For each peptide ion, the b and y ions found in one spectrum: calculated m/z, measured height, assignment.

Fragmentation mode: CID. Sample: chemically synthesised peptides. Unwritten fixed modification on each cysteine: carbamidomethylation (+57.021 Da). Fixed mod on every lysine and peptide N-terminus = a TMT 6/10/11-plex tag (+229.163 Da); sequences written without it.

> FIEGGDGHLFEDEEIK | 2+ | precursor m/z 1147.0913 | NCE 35
376.276 <150> <y1>; 377.239 <160> <b1>; 489.360 <140> <y2>; 490.323 <140> <b2>; 618.402 <130> <y3>
619.365 <270> <b3>; 676.387 <60> <b4>; 716.359 <20> <b11++>; 723.377 <10> <y10++>; 733.408 <90> <b5>
747.445 <490> <y4>; 773.872 <20> <b12++>; 837.912 <10> <y13++>; 838.394 <30> <b13++>; 848.435 <1000> <b6>
862.472 <200> <y5>; 902.915 <70> <b14++>; 905.457 <120> <b7>; 958.976 <100> <y15++>; 991.515 <140> <y6>
1042.516 <230> <b8>; 1155.600 <60> <b9>; 1251.667 <160> <y8>; 1302.668 <70> <b10>; 1388.726 <60> <y9>
1431.711 <100> <b11>; 1445.747 <670> <y10>; 1546.738 <290> <b12>; 1560.774 <30> <y11>; 1617.796 <30> <y12>
1674.817 <120> <y13>; 1675.780 <170> <b13>; 1803.860 <60> <y14>; 1804.823 <80> <b14>; 1916.944 <20> <y15>
1917.907 <100> <b15>

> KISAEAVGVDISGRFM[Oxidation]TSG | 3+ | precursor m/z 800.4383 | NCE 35
394.276 <47> <b3++>; 429.794 <70> <b4++>; 494.316 <372> <b5++>; 529.834 <535> <b6++>; 558.223 <23> <y5>
579.368 <372> <b7++>; 587.428 <47> <b1>; 607.879 <442> <b8++>; 657.413 <279> <b9++>; 671.327 <23> <y13++>
700.512 <70> <b2>; 706.846 <93> <y14++>; 714.324 <116> <y6>; 714.927 <1000> <b10++>; 771.345 <465> <y7>
814.985 <93> <b12++>; 843.496 <23> <b13++>; 858.581 <256> <b4>; 906.943 <93> <y18++>; 921.546 <186> <b14++>
971.461 <186> <y9>; 987.624 <70> <b5>; 995.080 <70> <b15++>; 1058.661 <93> <b6>; 1068.598 <163> <b16++>
1086.488 <279> <y10>; 1157.729 <47> <b7>; 1185.557 <70> <y11>; 1214.751 <23> <b8>; 1242.578 <209> <y12>
1341.647 <23> <y13>

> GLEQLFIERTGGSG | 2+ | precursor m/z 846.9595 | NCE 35
287.192 <143> <b1>; 378.162 <16> <y5>; 400.276 <159> <b2>; 529.318 <460> <b3>; 534.263 <428> <y6>
582.804 <16> <y11++>; 647.325 <48> <y12++>; 657.377 <603> <b4>; 658.382 <571> <b9++>; 663.306 <206> <y7>
703.867 <159> <y13++>; 708.906 <79> <b10++>; 737.417 <127> <b11++>; 765.927 <206> <b12++>; 770.461 <619> <b5>
776.390 <349> <y8>; 809.444 <1000> <b13++>; 917.529 <667> <b6>; 923.458 <428> <y9>; 1030.613 <381> <b7>
1036.542 <270> <y10>; 1159.656 <381> <b8>; 1164.601 <381> <y11>; 1293.643 <206> <y12>; 1315.757 <16> <b9>
1406.727 <79> <y13>; 1473.826 <16> <b11>

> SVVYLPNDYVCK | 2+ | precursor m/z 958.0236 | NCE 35
317.202 <70> <b1>; 376.276 <40> <y1>; 416.271 <170> <b2>; 515.339 <310> <b3>; 536.306 <130> <y2>
562.784 <10> <y7++>; 635.375 <50> <y3>; 678.402 <610> <b4>; 791.486 <720> <b5>; 798.438 <330> <y4>
799.926 <130> <y11++>; 913.465 <40> <y5>; 1002.582 <10> <b7>; 1027.508 <30> <y6>; 1117.609 <200> <b8>
1124.561 <1000> <y7>; 1237.645 <220> <y8>; 1280.672 <20> <b9>; 1379.741 <40> <b10>; 1400.708 <230> <y9>
1499.777 <100> <y10>; 1539.771 <20> <b11>; 1598.845 <30> <y11>

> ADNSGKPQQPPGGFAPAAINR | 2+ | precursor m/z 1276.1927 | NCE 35
416.234 <70> <b2>; 473.283 <10> <y4>; 530.277 <10> <b3>; 617.309 <30> <b4>; 641.373 <100> <y6>
674.331 <20> <b5>; 712.410 <60> <y7>; 859.478 <40> <y8>; 916.500 <40> <y9>; 939.531 <10> <y16++>
956.010 <70> <b15++>; 968.042 <30> <y17++>; 973.521 <60> <y10>; 1004.536 <30> <b16++>; 1011.558 <80> <y18++>
1031.589 <650> <b6>; 1040.055 <20> <b17++>; 1068.579 <710> <y19++>; 1070.574 <120> <y11>; 1075.573 <20> <b18++>
1126.093 <90> <y20++>; 1128.641 <30> <b7>; 1132.115 <20> <b19++>; 1167.627 <1000> <y12>; 1189.137 <110> <b20++>
1256.700 <100> <b8>; 1295.686 <60> <y13>; 1384.759 <720> <b9>; 1423.744 <20> <y14>; 1481.811 <50> <b10>
1520.797 <930> <y15>; 1578.864 <10> <b11>; 1635.885 <30> <b12>; 1692.907 <20> <b13>; 1839.975 <70> <b14>
1878.055 <30> <y16>; 1911.012 <110> <b15>; 1935.076 <50> <y17>

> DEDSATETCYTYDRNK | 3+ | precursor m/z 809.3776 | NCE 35
323.714 <350> <y3++>; 345.197 <100> <b1>; 376.276 <70> <y1>; 381.227 <10> <y4++>; 462.759 <20> <y5++>
474.240 <100> <b2>; 490.319 <110> <y2>; 513.282 <20> <y6++>; 589.267 <540> <b3>; 594.814 <60> <y7++>
646.420 <100> <y3>; 674.829 <50> <y8++>; 676.299 <80> <b4>; 725.353 <390> <y9++>; 747.336 <120> <b5>
761.447 <50> <y4>; 789.875 <30> <y10++>; 840.398 <80> <y11++>; 848.383 <80> <b6>; 875.917 <80> <y12++>
919.433 <1000> <y13++>; 924.510 <50> <y5>; 968.907 <100> <b14++>; 976.947 <100> <y14++>; 977.426 <330> <b7>
1025.558 <90> <y6>; 1041.468 <210> <y15++>; 1078.474 <50> <b8>; 1188.621 <30> <y7>; 1238.504 <40> <b9>
1348.652 <20> <y8>; 1401.568 <20> <b10>; 1449.699 <20> <y9>; 1502.615 <10> <b11>; 1665.679 <10> <b12>
1679.790 <10> <y11>; 1780.706 <100> <b13>

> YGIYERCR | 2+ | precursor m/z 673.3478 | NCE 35
335.150 <270> <y2>; 393.234 <190> <b1>; 448.724 <10> <y6++>; 450.255 <170> <b2>; 477.235 <460> <y7++>
491.251 <460> <y3>; 506.277 <370> <b6++>; 563.339 <350> <b3>; 586.292 <360> <b7++>; 620.293 <250> <y4>
726.402 <250> <b4>; 783.357 <110> <y5>; 855.445 <1000> <b5>; 896.441 <40> <y6>; 953.462 <140> <y7>
1011.546 <180> <b6>; 1171.577 <160> <b7>

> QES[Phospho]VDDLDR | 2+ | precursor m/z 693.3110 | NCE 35
290.146 <40> <y2>; 317.146 <20> <y5++>; 358.229 <140> <b1>; 366.680 <30> <y6++>; 403.230 <850> <y3>
487.271 <410> <b2>; 514.700 <60> <y8++>; 518.257 <1000> <y4>; 633.284 <400> <y5>; 654.270 <450> <b3>
732.352 <440> <y6>; 753.338 <40> <b4>; 868.365 <450> <b5>; 899.351 <160> <y7>; 983.392 <480> <b6>
1028.393 <70> <y8>; 1096.476 <100> <b7>; 1211.503 <310> <b8>

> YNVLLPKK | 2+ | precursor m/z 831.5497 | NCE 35
376.276 <280> <y1>; 393.234 <100> <b1>; 472.339 <30> <y4++>; 507.276 <190> <b2>; 528.881 <60> <y5++>
578.415 <160> <y6++>; 606.345 <440> <b3>; 635.437 <80> <y7++>; 643.915 <60> <b7++>; 719.429 <1000> <b4>
733.534 <100> <y2>; 832.513 <20> <b5>; 929.566 <20> <b6>; 943.670 <380> <y4>; 1056.755 <370> <y5>
1155.823 <80> <y6>; 1269.866 <140> <y7>; 1286.824 <100> <b7>

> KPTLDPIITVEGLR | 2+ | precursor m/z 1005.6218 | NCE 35
345.224 <136> <y3>; 474.267 <12> <y4>; 556.819 <25> <y10++>; 573.336 <37> <y5>; 587.428 <988> <b1>
612.392 <62> <b7++>; 613.361 <25> <y11++>; 663.885 <49> <y12++>; 668.934 <74> <b8++>; 674.383 <74> <y6>
684.481 <25> <b2>; 719.458 <62> <b9++>; 768.992 <37> <b10++>; 785.529 <62> <b3>; 787.467 <62> <y7>
833.513 <62> <b11++>; 862.024 <99> <b12++>; 898.613 <259> <b4>; 900.551 <62> <y8>; 918.566 <86> <b13++>
1013.640 <988> <b5>; 1110.692 <12> <b6>; 1112.631 <74> <y10>; 1223.776 <49> <b7>; 1225.715 <37> <y11>
1326.763 <12> <y12>; 1336.860 <74> <b8>; 1423.816 <1000> <y13>; 1437.908 <25> <b9>; 1536.977 <12> <b10>
1666.019 <99> <b11>; 1836.125 <74> <b13>

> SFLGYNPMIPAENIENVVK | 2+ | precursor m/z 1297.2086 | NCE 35
376.276 <30> <y1>; 464.271 <50> <b2>; 475.344 <50> <y2>; 574.413 <20> <y3>; 577.355 <90> <b3>
634.376 <110> <b4>; 671.382 <10> <y10++>; 688.456 <70> <y4>; 797.440 <180> <b5>; 817.498 <50> <y5>
911.482 <520> <b6>; 930.582 <30> <y6>; 1008.535 <40> <b7>; 1009.035 <30> <y16++>; 1044.625 <70> <y7>
1139.111 <10> <y18++>; 1139.576 <310> <b8>; 1173.668 <40> <y8>; 1244.705 <20> <y9>; 1252.660 <700> <b9>
1341.758 <1000> <y10>; 1420.750 <20> <b11>; 1454.842 <90> <y11>; 1549.792 <20> <b12>; 1585.882 <20> <y12>
1663.835 <10> <b13>; 1682.935 <280> <y13>; 1776.919 <10> <b14>; 1796.978 <70> <y14>; 1905.962 <10> <b15>
1960.041 <10> <y15>

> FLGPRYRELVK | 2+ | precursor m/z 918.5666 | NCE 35
376.276 <690> <y1>; 377.239 <350> <b1>; 400.753 <20> <b5++>; 475.344 <170> <y2>; 490.323 <350> <b2>
518.821 <10> <y6++>; 547.344 <210> <b3>; 560.335 <170> <b7++>; 588.428 <610> <y3>; 596.872 <10> <y7++>
624.856 <230> <b8++>; 644.397 <110> <b4>; 645.398 <90> <y8++>; 673.909 <210> <y9++>; 681.398 <350> <b9++>
717.471 <700> <y4>; 730.932 <1000> <b10++>; 800.498 <220> <b5>; 873.572 <210> <y5>; 963.561 <80> <b6>
1036.635 <310> <y6>; 1119.662 <600> <b7>; 1192.736 <10> <y7>; 1248.705 <100> <b8>; 1289.789 <90> <y8>
1346.811 <80> <y9>; 1361.789 <50> <b9>; 1459.895 <100> <y10>; 1460.858 <320> <b10>

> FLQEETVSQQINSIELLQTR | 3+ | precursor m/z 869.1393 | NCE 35
276.167 <100> <y2>; 377.239 <60> <b1>; 380.222 <20> <y6++>; 404.225 <590> <y3>; 480.280 <100> <y8++>
490.323 <80> <b2>; 517.309 <330> <y4>; 537.301 <10> <y9++>; 593.843 <10> <y10++>; 618.381 <90> <b3>
630.393 <360> <y5>; 657.872 <50> <y11++>; 721.902 <50> <y12++>; 747.424 <110> <b4>; 759.436 <590> <y6>
765.418 <80> <y13++>; 814.952 <110> <y14++>; 872.520 <10> <y7>; 876.466 <140> <b5>; 959.552 <240> <y8>
977.514 <190> <b6>; 994.518 <30> <y17++>; 1058.548 <110> <y18++>; 1073.595 <400> <y9>; 1076.583 <1000> <b7>
1115.090 <30> <y19++>; 1163.615 <160> <b8>; 1186.679 <140> <y10>; 1291.673 <160> <b9>; 1314.738 <40> <y11>
1419.732 <70> <b10>; 1529.828 <10> <y13>; 1532.816 <120> <b11>; 1646.859 <30> <b12>

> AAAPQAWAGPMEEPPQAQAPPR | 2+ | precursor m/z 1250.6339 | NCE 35
369.224 <30> <y3>; 372.244 <80> <b2>; 440.262 <20> <y4>; 443.282 <170> <b3>; 568.320 <20> <y5>
639.357 <40> <y6>; 668.393 <80> <b5>; 739.430 <170> <b6>; 864.469 <20> <y8>; 881.422 <20> <y16++>
925.509 <240> <b7>; 961.521 <1000> <y9>; 996.546 <310> <b8>; 1029.497 <110> <y19++>; 1053.568 <160> <b9>
1065.015 <20> <y20++>; 1090.564 <160> <y10>; 1100.534 <20> <y21++>; 1219.607 <540> <y11>; 1281.661 <30> <b11>
1350.647 <20> <y12>; 1410.704 <130> <b12>; 1447.700 <200> <y13>; 1504.721 <430> <y14>; 1539.746 <430> <b13>
1575.758 <280> <y15>; 1761.838 <120> <y16>; 1832.875 <60> <y17>; 1861.910 <20> <b16>; 1932.948 <10> <b17>